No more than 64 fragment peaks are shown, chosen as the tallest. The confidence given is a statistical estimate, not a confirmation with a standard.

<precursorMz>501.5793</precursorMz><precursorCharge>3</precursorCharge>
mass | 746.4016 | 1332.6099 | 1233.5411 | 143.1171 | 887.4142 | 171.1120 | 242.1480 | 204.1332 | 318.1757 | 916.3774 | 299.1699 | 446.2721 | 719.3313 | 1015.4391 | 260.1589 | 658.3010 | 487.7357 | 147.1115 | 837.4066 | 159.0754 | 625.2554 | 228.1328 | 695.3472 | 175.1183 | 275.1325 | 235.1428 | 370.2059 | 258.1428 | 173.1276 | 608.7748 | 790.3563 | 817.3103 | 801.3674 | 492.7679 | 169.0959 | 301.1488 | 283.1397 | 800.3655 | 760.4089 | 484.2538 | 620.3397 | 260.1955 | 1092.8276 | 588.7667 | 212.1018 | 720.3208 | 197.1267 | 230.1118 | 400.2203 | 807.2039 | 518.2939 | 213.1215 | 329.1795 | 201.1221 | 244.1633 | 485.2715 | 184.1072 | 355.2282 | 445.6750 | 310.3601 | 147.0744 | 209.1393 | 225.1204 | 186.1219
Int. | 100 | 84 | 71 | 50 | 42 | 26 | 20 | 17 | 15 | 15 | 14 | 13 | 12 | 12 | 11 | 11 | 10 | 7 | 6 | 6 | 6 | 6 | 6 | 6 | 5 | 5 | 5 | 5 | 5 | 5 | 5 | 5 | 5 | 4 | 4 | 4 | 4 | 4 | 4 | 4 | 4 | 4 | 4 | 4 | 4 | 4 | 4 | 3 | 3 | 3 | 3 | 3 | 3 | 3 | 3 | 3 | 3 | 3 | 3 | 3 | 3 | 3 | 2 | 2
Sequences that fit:
1) AVVGSDHEYQVNGK, probability 0.99
Chemical formula: C64H99N19O23
Calculated monoisotopic mass: 1501.7161 Da
Precursor mass error: -0.0 ppm
Share of listed intensity explained: 44%
Cleavages seen: 8 of 13
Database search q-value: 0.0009
Taxon: Homo sapiens
Precursor neutral mass: 1501.716 Da
Cleavage: one end was not made by the enzyme
Order not shown by the fragments: A1-V2, S5-D6, E8-V11
Peaks accounted for:
| m/z | ion |
|---|---|
| 1332.61 | y12 |
| 1233.54 | y11 |
| 143.12 | a2 |
| 171.11 | b2 |
| 204.13 | y2 |
| 318.18 | y3 |
| 658.30 | y12-NH3 2+ |
| 487.74 | y8 2+ |
| 147.11 | y1 |
| 837.41 | y7 |
| 228.13 | QV internal |
| 301.15 | y3-NH3 |
| 588.77 | y10 2+ |
| 400.22 | y4-NH3 |
| 186.12 | y2-H2O |

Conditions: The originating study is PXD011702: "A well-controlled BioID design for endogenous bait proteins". The sample analysed here came from Homo sapiens. Peptides were generated by digestion with trypsin. Instrument of acquisition: Q Exactive. Fragments with a clear isotope pattern were recalculated as singly charged ions.